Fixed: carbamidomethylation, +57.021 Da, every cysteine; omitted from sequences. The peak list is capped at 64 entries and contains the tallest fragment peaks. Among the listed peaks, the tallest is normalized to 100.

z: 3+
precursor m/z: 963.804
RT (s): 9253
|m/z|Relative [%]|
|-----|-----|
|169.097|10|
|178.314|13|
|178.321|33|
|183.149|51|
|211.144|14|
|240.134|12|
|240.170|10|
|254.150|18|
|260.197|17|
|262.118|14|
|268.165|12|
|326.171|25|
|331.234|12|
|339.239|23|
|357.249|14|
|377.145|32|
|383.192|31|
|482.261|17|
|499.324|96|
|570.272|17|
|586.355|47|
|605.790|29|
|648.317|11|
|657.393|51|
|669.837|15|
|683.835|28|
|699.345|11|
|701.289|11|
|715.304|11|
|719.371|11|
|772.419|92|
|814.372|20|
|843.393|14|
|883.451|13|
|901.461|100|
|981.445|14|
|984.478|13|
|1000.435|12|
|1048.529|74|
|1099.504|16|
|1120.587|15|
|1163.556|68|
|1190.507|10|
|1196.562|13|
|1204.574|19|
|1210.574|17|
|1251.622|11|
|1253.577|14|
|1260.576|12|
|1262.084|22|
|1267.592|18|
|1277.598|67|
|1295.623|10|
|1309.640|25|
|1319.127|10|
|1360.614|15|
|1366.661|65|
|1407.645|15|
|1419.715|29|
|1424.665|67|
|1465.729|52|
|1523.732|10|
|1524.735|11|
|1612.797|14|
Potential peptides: {"VGPIDGILYHDDAVFNDFEDASPAALK": "99%"}
Chemical formula: C131H193N31O43
Precursor neutral mass: 2888.390 Da
Labelled peaks:
* 169.097 = internal-PA
* 183.149 = internal-PI-CO
* 211.144 = internal-PI
* 240.134 = internal-PAA
* 254.150 = b3
* 260.197 = y2
* 262.118 = internal-FN
* 268.165 = internal-GPI
* 326.171 = internal-PID
* 331.234 = y3
* 377.145 = internal-FND
* 383.192 = internal-GPID
* 482.261 = b5
* 499.324 = y5
* 586.355 = y6
* 648.317 = b12++
* 657.393 = y7
* 683.835 = b13++
* 772.419 = y8
* 883.451 = y9-H2O
* 901.461 = y9
* 981.445 = y18++
* 1048.529 = y10
* 1163.556 = y11
* 1204.574 = y22++
* 1253.577 = y23-NH3++
* 1260.576 = y12-NH3
* 1262.084 = y23++
* 1277.598 = y12
* 1295.623 = b12
* 1366.661 = b13
* 1407.645 = y13-NH3
* 1424.665 = y13
* 1465.729 = b14
* 1523.732 = y14
* 1524.735 = y14 isotope
* 1612.797 = b15
Likely interfering peptide: VILVNSNPATIMTDPAMADATYIEPIK [z=3] - y3 357.249, y10 1120.587, y11 1251.622, y13 1419.715

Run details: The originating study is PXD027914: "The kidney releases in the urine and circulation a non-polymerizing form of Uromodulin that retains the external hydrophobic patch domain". Sample conditions: organism: Homo sapiens; method: Orbitrap Fusion Lumos, trypsin digest, EThcD. Protein cleavage by trypsin. Peptide fragmentation: HCD.